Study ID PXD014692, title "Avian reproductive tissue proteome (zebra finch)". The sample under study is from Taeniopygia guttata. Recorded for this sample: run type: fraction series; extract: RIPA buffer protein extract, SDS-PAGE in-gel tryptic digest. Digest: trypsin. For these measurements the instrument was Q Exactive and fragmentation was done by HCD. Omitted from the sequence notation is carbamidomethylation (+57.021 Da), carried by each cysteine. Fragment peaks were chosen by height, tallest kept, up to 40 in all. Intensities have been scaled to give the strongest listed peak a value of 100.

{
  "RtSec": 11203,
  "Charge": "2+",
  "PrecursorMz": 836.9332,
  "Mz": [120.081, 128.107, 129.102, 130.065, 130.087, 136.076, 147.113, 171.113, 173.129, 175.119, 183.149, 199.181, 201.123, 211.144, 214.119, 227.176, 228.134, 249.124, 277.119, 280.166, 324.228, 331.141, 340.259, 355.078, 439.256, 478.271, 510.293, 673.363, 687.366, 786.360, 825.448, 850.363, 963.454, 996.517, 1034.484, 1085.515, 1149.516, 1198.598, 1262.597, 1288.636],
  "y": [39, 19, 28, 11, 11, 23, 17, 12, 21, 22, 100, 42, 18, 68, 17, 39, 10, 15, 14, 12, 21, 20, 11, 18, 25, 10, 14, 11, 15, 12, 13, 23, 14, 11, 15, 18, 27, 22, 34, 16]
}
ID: VTPILDAIYEM[Oxidation]YTK
P(correct): 99%
Modifications: oxidation on M11
Chemical formula: C77H121N15O24S
Calculated monoisotopic mass: 1671.8430 Da
Precursor mass error: +5.3 ppm
Protein match: Glycolipid transfer protein (GLTP, H0ZAP4)
Species: Taeniopygia guttata
Precursor neutral mass: 1671.852 Da
Stretches of unproven order: V1-T2, P3-I4, Y9-T13
Labelled peaks:
| m/z | ion |
|---|---|
| 129.10 | y1-H2O |
| 130.09 | y1-NH3 |
| 136.08 | immonium Y |
| 147.11 | y1 |
| 173.13 | a2 |
| 201.12 | b2 |
| 280.17 | b3-H2O |
| 324.23 | internal PIL |
| 439.26 | internal PILD |
| 510.29 | internal PILDA |
| 850.36 | y6 |
| 963.45 | y7 |
| 1034.48 | y8 |
| 1085.52 | y9-CH4SO |
| 1149.52 | y9 |
| 1198.60 | y10-CH4SO |
| 1262.60 | y10 |